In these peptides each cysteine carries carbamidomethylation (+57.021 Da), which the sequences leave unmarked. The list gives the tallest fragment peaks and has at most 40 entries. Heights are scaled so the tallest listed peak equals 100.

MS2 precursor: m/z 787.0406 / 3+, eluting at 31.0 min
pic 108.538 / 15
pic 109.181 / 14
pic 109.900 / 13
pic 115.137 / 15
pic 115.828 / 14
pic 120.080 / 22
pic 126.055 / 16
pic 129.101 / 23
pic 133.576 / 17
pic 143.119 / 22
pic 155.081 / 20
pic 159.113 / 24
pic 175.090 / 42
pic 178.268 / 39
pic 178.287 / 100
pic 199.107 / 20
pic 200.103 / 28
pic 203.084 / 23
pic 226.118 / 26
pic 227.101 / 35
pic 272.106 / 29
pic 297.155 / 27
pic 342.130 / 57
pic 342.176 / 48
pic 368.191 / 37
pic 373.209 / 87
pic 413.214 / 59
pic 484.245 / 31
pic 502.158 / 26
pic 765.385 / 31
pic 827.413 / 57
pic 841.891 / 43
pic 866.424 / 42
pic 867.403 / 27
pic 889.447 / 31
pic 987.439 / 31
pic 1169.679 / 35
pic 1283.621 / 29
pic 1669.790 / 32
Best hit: GAAAAAAPPPPIEEECPEDLPEK
Reliability: highly likely, 90%
Mods: only the fixed ones
Elemental formula: C102H159N25O37S
Monoisotopic mass: 2358.1049 Da
Explained intensity: 35%
Observed mass: 2358.100 Da
Order taken from the database: G1-A3, P8-E15, P17-L20, P21-K23
Annotation: 129.101 -> y1-H2O | 200.103 -> b3 | 342.130 -> internal-PED | 342.176 -> b5 | 373.209 -> y3 | 413.214 -> b6 | 484.245 -> b7 | 502.158 -> internal-CPED | 827.413 -> y7 | 987.439 -> y8

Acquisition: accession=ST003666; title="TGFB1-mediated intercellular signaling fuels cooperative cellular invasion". Sample source (organism): Homo sapiens. The study asks how leader and follower cell subpopulations, isolated from a collectively invading cancer cell population by image-guided selection (SaGA), communicate during cooperative invasion. Conditioned media from the two subpopulations were compared by label-free proteomics to define differences in their secreted proteins. Sample conditions: material: conditioned medium; strain: leader subpopulation. enzyme=trypsin. The measurements used Thermo Orbitrap Fusion Lumos Tribrid as the mass spectrometer and HCD for fragmentation.